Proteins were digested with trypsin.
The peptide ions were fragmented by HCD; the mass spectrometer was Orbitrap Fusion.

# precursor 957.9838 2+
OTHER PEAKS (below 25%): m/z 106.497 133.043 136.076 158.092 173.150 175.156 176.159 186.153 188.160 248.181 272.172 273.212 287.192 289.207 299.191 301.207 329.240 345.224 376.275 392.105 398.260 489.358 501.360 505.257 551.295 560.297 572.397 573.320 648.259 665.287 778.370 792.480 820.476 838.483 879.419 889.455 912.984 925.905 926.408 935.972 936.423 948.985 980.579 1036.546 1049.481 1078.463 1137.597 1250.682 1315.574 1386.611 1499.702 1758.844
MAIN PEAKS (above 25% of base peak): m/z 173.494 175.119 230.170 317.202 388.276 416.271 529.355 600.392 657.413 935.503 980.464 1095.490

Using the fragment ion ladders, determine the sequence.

With a charge of 2+, the precursor at m/z 957.9838 amounts to 1913.953 Da as a neutral molecule.

y fragments, read from the C-terminus, starting with one water and one proton (19.018):
y1 175.119: +156.101 = R
y3 345.224: +170.105 = possibly A + V, or G + L/I
y4 505.257: +160.033 = C(+57.02)
y5 665.287: +160.030 = C(+57.02)
y6 778.370: +113.083 = L/I
y7 879.419: +101.049 = T
y8 980.464: +101.045 = T
y9 1095.490: +115.026 = maybe D
y11 1315.574: +220.084 = possibly G + Y
y12 1386.611: +71.037 = A
y13 1499.702: +113.091 = L/I
Delta (MH+ - last y): 415.26 = possibly W, or S + V, after taking off the terminal +229.16

b series | from N-terminus | start H+ (1.007):
b1 317.202: +316.195 = S with the terminal +229.16
b2 416.271: +99.069 = V
b3 529.355: +113.084 = L/I
b4 600.392: +71.037 = A
b5 657.413: +57.021 = G
b6 820.476: +163.063 = Y
b7 935.503: +115.027 = maybe D
b8 1036.546: +101.043 = T
b9 1137.597: +101.051 = T
b10 1250.682: +113.085 = L/I

Putting the steps together: (+229.16)-SVLAGY<gap 115.027>TTLC(+57.02)C(+57.02)<gap 170.105>R. This is not a full sequence. I and L are not distinguished.

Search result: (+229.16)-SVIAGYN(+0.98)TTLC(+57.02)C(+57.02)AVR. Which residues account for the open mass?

115.027: N(+0.98), 115.027 by calculation
170.105: AV, 170.106 by calculation
Its calculated mass is 1913.954 Da, and the precursor gives 1913.953.

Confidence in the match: 99%
Marked peaks: 133.04 -> immonium C(cam); 136.08 -> immonium Y; 158.09 -> y1-NH3; 175.12 -> y1; 230.17 -> intact tag; 289.21 -> a1; 317.20 -> b1; 345.22 -> y3; 388.28 -> a2; 392.11 -> int. C(+57.02)C(+57.02)A; 398.26 -> b2-H2O; 416.27 -> b2; 501.36 -> a3; 505.26 -> y4; 529.36 -> b3; 572.40 -> a4; 600.39 -> b4; 648.26 -> y5-NH3; 657.41 -> b5; 665.29 -> y5; 778.37 -> y6; 792.48 -> a6; 820.48 -> b6; 879.42 -> y7; 935.50 -> b7; 948.99 -> parent-H2O^2; 980.46 -> y8; 1036.55 -> b8; 1078.46 -> y9-NH3; 1095.49 -> y9; 1137.60 -> b9; 1250.68 -> b10; 1315.57 -> y11; 1386.61 -> y12; 1499.70 -> y13